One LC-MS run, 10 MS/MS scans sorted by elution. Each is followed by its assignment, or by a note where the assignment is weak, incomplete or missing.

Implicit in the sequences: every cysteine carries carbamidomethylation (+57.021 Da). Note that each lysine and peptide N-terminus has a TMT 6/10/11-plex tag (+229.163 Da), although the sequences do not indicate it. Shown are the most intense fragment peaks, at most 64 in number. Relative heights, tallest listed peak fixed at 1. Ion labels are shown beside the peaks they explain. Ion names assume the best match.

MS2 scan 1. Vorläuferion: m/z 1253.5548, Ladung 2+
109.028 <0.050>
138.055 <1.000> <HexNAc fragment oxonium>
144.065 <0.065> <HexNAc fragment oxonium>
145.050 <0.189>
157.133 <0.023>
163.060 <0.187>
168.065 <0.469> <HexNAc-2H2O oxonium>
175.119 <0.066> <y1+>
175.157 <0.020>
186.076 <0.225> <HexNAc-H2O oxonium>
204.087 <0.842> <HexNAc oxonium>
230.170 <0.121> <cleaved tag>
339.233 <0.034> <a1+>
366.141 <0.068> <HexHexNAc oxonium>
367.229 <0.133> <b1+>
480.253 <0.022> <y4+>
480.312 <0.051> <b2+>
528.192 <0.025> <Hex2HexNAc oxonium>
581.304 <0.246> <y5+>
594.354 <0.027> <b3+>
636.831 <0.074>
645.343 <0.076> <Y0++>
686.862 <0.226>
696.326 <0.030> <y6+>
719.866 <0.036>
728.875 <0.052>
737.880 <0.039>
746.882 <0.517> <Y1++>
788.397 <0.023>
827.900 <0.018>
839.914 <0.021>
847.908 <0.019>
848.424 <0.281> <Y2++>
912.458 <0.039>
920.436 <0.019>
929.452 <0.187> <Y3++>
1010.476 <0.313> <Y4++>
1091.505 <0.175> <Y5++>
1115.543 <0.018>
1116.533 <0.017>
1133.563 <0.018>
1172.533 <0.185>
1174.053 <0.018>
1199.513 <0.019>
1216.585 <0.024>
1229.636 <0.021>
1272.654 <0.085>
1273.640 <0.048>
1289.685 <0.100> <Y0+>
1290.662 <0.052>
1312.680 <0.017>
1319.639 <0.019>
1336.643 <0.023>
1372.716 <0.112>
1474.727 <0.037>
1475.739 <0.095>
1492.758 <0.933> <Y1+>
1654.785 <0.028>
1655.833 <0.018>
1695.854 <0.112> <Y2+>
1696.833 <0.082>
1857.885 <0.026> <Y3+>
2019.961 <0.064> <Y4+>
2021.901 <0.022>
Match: HLN[Glycan:HexNAc2Hex5]DTFSAR
ID confidence: 90%
Molecular formula: C99[13C]4H165N18[15N]O52 | Theoretical neutral mass: 2505.0956 Da | Bonds covered: 6 of 8 | Precursor neutral mass: 2505.095 Da

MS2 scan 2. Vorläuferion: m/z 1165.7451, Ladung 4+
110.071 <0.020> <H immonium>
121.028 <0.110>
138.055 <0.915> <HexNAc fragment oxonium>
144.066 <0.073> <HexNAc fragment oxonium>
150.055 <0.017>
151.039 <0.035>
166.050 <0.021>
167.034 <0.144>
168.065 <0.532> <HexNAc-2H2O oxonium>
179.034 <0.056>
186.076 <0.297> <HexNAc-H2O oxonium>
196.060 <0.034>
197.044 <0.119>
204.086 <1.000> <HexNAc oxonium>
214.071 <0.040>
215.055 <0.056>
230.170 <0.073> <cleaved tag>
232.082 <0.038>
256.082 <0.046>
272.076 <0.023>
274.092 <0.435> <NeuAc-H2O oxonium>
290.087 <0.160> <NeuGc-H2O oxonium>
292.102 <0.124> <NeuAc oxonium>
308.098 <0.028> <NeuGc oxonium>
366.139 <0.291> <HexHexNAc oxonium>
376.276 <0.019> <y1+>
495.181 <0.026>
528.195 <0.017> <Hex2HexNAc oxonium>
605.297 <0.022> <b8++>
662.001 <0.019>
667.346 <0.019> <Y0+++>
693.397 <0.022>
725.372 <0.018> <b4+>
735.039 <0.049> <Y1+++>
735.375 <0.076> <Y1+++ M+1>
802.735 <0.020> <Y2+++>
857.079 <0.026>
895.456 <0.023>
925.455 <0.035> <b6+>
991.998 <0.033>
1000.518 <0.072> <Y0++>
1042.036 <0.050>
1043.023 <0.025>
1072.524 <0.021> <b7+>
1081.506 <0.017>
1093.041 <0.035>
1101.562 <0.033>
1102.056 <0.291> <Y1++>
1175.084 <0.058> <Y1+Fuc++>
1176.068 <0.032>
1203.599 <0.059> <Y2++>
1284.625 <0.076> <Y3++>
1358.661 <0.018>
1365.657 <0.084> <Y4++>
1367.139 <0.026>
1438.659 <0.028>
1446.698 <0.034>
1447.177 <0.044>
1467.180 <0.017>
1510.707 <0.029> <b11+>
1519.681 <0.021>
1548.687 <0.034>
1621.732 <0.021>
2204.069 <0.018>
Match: HTEQAEFHVSDN[Glycan:HexNAc4Hex5Fuc1NeuAc2NeuGc1]K selected as M+2
ID confidence: 90%
Molecular formula: C182[13C]8H299N29[15N]2O102 | Theoretical neutral mass: 4656.9372 Da | Bonds covered: 6 of 12 | Precursor neutral mass: 4658.951 Da (M+2 peak)

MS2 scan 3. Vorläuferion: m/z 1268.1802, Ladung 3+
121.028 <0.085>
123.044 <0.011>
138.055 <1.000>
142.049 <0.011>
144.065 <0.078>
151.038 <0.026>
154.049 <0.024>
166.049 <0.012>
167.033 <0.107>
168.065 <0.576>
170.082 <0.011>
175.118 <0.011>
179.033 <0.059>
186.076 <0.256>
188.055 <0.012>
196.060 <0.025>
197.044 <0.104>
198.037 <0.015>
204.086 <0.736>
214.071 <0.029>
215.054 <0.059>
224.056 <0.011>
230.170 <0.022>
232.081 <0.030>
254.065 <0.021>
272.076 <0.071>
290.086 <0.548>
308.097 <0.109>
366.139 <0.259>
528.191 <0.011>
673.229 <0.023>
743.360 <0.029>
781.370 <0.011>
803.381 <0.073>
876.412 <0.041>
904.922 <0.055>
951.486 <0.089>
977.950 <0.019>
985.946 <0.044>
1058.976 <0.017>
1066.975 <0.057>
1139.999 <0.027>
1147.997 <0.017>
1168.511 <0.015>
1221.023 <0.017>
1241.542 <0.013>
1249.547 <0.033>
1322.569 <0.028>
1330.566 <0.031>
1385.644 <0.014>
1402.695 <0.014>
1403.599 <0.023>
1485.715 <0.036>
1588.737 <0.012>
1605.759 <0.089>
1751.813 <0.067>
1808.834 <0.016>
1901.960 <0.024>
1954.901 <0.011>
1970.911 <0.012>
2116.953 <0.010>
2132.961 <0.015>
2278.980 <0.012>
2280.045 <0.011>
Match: unidentified
Precursor neutral mass: 3801.519 Da

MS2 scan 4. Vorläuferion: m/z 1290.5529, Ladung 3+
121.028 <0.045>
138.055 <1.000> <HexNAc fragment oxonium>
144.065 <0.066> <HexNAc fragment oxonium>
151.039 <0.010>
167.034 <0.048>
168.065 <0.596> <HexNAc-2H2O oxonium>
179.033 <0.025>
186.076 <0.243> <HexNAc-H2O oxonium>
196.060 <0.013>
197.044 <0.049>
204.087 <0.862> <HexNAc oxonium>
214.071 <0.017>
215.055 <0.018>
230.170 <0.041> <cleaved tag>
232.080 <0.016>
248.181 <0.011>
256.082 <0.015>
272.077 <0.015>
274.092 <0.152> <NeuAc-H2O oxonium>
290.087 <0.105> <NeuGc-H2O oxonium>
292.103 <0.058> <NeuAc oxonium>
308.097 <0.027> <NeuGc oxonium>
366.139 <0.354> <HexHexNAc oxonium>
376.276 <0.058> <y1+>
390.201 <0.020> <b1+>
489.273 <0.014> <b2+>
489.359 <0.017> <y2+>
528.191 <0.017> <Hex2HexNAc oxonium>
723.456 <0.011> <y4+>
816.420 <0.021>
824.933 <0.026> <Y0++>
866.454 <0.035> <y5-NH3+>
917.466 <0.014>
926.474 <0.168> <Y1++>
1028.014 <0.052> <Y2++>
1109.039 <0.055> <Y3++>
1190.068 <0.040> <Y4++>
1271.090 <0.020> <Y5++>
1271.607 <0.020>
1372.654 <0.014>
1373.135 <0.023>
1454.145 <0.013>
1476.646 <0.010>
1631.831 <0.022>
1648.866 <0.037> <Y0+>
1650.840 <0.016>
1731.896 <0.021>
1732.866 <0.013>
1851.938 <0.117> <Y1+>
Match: CVYN[Glycan:HexNAc4Hex5NeuAc1NeuGc1]CSFIK
ID confidence: 90%
Molecular formula: C152[13C]8H255N21[15N]2O81S2 | Theoretical neutral mass: 3868.6192 Da | Bonds covered: 5 of 8 | Precursor neutral mass: 3868.637 Da

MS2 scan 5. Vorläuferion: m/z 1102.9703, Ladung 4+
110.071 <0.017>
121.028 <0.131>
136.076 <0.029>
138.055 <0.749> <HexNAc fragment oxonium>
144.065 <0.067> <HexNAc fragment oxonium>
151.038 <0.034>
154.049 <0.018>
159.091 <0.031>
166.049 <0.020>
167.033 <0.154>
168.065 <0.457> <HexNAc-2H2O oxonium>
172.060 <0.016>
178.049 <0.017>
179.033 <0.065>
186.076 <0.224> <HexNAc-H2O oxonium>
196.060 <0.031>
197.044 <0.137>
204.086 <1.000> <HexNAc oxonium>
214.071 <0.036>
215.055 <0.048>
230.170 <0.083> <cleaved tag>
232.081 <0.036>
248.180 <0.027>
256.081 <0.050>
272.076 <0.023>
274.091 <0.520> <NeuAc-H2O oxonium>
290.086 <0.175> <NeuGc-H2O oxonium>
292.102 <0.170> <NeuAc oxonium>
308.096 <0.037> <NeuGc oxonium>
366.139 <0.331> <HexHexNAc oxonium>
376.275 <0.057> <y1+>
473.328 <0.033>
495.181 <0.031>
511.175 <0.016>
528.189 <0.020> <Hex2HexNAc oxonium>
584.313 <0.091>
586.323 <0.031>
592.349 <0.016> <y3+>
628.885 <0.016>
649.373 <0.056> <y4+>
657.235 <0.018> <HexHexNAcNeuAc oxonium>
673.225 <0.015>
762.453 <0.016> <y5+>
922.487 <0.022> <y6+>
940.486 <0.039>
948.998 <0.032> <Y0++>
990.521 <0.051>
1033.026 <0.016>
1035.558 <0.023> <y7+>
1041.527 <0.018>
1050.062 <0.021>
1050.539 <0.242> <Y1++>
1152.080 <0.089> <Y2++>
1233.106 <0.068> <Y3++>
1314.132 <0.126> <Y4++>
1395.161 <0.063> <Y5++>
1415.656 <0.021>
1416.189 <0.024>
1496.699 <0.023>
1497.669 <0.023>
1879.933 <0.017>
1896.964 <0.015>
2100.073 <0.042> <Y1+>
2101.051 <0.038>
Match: N[Glycan:HexNAc4Hex5NeuAc2NeuGc1]SSLCALCIGSEK
ID confidence: 90%
Molecular formula: C168[13C]8H292N26[15N]2O96S2 | Theoretical neutral mass: 4407.8478 Da | Bonds covered: 6 of 12 | Organism: Bos taurus | Precursor neutral mass: 4407.852 Da

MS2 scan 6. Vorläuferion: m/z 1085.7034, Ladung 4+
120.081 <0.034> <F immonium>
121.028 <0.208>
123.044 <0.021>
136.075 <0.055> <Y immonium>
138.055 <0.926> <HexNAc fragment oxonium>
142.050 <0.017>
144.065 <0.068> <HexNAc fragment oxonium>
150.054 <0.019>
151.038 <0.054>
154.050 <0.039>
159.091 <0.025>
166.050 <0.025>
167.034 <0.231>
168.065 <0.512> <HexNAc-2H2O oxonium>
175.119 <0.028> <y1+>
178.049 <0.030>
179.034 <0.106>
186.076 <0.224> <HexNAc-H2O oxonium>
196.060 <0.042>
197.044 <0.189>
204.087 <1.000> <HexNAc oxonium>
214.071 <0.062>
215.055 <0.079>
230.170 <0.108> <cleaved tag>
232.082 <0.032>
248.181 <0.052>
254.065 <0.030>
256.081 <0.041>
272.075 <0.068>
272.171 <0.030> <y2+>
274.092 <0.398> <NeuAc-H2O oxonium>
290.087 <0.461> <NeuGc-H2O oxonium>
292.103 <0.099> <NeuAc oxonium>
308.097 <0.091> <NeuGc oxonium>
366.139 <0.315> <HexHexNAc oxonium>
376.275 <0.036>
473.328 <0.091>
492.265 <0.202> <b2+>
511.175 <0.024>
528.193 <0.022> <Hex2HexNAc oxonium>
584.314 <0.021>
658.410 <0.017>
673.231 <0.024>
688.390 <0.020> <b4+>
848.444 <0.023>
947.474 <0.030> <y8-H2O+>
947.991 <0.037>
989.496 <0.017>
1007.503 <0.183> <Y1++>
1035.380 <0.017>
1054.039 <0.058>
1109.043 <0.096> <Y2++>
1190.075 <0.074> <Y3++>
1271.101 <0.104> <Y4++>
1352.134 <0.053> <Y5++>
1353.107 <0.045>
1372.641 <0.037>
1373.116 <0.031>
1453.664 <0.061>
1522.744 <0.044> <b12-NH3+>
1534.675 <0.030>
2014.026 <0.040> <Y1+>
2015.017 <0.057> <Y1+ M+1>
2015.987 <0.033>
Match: FDPVTGEVN[Glycan:HexNAc4Hex5NeuAc1NeuGc2]STYPR selected as M+1
ID confidence: 90%
Molecular formula: C173[13C]4H277N26[15N]O97 | Theoretical neutral mass: 4337.7677 Da | Bonds covered: 4 of 13 | Organism: Bos taurus | Precursor neutral mass: 4338.784 Da (M+1 peak)

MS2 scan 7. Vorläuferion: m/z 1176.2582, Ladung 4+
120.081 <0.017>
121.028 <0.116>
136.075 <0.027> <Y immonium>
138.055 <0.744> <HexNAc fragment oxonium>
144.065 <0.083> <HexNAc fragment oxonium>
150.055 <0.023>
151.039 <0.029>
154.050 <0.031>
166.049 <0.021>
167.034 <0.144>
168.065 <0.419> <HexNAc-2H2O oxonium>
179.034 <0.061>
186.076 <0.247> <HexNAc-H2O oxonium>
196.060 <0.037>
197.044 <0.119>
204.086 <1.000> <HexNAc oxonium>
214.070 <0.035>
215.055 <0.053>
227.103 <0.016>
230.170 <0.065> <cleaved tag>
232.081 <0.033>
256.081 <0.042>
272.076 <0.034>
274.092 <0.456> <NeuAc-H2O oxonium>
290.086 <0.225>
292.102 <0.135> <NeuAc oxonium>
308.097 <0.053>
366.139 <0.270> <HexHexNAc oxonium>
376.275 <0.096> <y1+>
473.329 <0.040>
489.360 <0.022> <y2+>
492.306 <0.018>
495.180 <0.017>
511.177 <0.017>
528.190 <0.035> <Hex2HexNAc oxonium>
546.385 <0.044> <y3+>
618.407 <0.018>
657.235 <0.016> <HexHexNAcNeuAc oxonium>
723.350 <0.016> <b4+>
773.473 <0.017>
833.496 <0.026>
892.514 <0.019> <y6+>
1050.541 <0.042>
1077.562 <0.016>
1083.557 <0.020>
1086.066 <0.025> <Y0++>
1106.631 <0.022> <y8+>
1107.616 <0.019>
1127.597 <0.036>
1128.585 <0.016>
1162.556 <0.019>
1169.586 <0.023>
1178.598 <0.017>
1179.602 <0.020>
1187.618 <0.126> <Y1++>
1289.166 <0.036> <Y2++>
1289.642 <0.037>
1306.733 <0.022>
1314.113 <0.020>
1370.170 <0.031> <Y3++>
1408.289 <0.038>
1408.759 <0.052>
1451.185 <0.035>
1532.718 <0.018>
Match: SNYELNDTLSQMGIK, glycosylated (about 2530 Da of glycan, composition uncertain), taking the precursor as the M+1 isotope peak
ID confidence: 90%
Precursor neutral mass: 4701.004 Da

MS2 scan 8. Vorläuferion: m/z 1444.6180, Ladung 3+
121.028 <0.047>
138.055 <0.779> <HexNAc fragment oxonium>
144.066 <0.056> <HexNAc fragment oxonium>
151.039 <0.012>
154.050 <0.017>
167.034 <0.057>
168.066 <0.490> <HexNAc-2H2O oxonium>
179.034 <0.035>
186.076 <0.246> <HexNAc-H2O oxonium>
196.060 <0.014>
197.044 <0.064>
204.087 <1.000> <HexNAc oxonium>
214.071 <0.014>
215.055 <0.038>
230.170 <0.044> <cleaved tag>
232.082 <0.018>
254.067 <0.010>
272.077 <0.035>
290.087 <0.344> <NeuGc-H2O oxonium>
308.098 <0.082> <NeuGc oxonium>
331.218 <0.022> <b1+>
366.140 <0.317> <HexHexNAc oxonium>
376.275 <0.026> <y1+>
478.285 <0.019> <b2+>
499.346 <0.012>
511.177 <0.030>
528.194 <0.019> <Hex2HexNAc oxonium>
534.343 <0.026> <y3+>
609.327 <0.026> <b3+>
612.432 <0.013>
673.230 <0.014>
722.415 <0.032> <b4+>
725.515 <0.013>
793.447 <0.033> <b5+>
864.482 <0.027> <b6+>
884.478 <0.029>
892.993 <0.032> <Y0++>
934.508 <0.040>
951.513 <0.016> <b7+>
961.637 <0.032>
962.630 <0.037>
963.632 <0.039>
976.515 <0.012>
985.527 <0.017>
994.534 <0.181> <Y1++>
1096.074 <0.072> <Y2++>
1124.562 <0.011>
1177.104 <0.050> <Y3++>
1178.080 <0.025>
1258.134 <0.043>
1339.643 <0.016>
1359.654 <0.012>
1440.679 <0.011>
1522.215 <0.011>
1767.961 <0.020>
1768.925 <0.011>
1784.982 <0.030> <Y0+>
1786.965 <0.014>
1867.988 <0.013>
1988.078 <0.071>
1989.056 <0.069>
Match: TFMLAASWNGTK plus an N-glycan near 2545 Da; its composition is open, taking the precursor as the M+2 isotope peak
ID confidence: 90%
Precursor neutral mass: 4330.832 Da

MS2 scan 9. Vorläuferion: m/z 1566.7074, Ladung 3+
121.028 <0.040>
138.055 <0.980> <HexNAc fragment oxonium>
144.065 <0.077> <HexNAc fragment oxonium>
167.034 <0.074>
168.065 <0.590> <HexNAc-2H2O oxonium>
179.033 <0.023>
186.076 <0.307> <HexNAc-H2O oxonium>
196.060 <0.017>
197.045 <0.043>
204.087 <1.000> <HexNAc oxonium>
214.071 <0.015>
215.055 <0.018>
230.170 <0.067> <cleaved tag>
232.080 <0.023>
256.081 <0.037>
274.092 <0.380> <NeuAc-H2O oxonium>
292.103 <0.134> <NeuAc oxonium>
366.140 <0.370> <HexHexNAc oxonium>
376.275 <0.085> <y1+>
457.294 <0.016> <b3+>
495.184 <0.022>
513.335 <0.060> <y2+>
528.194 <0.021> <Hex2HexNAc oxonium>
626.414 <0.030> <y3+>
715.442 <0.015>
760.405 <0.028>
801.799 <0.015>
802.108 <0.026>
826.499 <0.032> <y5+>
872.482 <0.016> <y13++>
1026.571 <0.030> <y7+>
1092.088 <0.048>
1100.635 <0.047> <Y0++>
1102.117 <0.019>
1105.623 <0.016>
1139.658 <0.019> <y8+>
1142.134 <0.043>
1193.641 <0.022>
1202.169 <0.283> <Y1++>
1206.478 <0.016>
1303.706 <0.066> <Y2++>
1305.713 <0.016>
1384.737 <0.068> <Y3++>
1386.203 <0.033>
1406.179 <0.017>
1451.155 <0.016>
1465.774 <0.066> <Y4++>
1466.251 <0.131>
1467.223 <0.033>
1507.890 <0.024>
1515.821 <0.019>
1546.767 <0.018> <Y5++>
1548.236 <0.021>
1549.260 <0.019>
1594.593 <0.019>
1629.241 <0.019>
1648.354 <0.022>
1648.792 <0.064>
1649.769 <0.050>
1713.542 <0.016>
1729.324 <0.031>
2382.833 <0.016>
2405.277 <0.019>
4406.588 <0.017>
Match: GLGFN[Glycan:HexNAc4Hex5NeuAc3]LTELAEAEIHK selected as M+2
ID confidence: 90%
Molecular formula: C189[13C]8H317N29[15N]2O98 | Theoretical neutral mass: 4695.0984 Da | Bonds covered: 7 of 15 | Organism: Bos taurus | Precursor neutral mass: 4697.100 Da (M+2 peak)

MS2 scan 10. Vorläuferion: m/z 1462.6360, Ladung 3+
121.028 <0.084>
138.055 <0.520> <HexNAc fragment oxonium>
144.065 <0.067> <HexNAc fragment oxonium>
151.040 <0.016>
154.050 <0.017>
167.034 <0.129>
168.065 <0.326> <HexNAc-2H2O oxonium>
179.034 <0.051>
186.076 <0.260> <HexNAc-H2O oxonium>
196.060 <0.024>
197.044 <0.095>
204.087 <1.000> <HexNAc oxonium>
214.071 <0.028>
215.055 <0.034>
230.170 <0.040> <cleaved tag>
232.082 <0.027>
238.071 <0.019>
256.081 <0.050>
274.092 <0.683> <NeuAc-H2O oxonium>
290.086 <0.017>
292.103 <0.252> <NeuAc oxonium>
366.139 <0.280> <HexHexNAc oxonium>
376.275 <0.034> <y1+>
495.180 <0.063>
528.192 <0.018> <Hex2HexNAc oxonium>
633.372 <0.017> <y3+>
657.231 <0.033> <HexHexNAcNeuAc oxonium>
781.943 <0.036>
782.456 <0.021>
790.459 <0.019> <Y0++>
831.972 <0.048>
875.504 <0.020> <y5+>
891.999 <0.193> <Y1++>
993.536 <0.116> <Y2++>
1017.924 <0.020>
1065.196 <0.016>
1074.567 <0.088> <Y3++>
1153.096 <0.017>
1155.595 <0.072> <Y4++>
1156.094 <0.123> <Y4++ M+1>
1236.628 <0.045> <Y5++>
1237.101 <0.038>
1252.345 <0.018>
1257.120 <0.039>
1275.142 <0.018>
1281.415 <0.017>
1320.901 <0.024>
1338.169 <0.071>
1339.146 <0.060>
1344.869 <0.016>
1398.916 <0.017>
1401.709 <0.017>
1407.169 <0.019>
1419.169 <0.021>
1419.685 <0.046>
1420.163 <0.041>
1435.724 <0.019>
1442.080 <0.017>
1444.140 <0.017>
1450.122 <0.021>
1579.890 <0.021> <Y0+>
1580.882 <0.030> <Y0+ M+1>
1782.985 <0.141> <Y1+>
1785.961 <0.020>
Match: FN[Glycan:HexNAc6Hex8NeuAc1]LTEIQEK
ID confidence: 90%
Molecular formula: C173[13C]8H295N21[15N]2O99 | Theoretical neutral mass: 4384.8966 Da | Bonds covered: 3 of 8 | Precursor neutral mass: 4384.886 Da

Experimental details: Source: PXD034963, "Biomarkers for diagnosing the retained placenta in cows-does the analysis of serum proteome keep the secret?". Organism(s): Bos taurus. The study asked whether the serum proteome of dairy cows reveals biomarkers of retained placenta. Serum collected 12-24 h after calving from 9 cows with retained placenta and 6 with physiologic puerperium was compared by TMT-labelled LC-MS/MS, with each run holding five samples plus a pooled internal standard. Sample conditions: material: serum; time: 12-24 h after calving; mixed groups: retained placenta and physiologic puerperium samples plus pooled internal standard. Protein cleavage by trypsin. The measurements were made on Q Exactive.